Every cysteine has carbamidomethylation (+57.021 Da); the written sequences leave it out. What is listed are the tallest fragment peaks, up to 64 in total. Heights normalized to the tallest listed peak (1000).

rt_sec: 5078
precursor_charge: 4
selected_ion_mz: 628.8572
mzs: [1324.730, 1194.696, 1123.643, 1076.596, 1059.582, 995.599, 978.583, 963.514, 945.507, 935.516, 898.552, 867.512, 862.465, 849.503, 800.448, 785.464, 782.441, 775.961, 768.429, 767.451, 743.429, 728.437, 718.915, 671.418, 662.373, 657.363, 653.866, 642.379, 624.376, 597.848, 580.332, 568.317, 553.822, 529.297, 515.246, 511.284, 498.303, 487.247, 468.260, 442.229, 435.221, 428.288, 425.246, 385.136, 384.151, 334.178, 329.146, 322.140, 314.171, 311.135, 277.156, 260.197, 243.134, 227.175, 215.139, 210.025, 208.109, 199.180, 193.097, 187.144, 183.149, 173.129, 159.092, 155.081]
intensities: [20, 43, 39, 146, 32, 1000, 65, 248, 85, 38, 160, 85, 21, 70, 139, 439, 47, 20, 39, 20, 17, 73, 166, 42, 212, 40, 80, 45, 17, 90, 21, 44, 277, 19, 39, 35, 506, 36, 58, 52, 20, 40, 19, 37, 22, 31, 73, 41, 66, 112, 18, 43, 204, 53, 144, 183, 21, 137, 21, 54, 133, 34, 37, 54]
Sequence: AKVETITGYLIEAQPLGGSRPAIK
How sure: 99%
Formula: C113H190N30O34
Calculated monoisotopic mass: 2511.4061 Da
Precursor error: -2.5 ppm
Explained intensity: 84%
Backbone bonds with an ion: 15 of 23
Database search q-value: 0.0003
Neutral mass: 2511.400 Da
Residues the ladder does not order: A1-T5, A13-Q14, S19-R20, P21-A22, I23-K24
Fragment assignments:
260.197: y2
428.288: y4
671.418: y6
728.437: y7
785.464: y8
898.552: y9
995.599: y10
498.303: y10 2+
1194.696: y12
597.848: y12 2+
662.373: y13 2+
718.915: y14 2+
529.297: b5
642.379: b6
743.429: b7
800.448: b8
963.514: b9
1076.596: b10
767.451: y8-H2O
768.429: y8-NH3
978.583: y10-NH3
553.822: y11-NH3 2+
653.866: y13-NH3 2+
511.284: b5-H2O
624.376: b6-H2O
782.441: b8-H2O
945.507: b9-H2O
1059.582: b10-NH3
935.516: a9
187.144: int TI-CO
199.180: int LI-CO
215.139: int TI
227.175: int LI
243.134: int IE
277.156: int YL
311.135: int EAQ-H2O
314.171: int IEA
322.140: int TGY
329.146: int EAQ
334.178: int GYL
435.221: int ITGY
442.229: int IEAQ
568.317: int PLGGSR

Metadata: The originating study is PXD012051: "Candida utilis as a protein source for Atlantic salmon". Sampled organism(s): Salmo salar. The sample: material: blood plasma. The digest was prepared with trypsin. Instrument used: Q Exactive.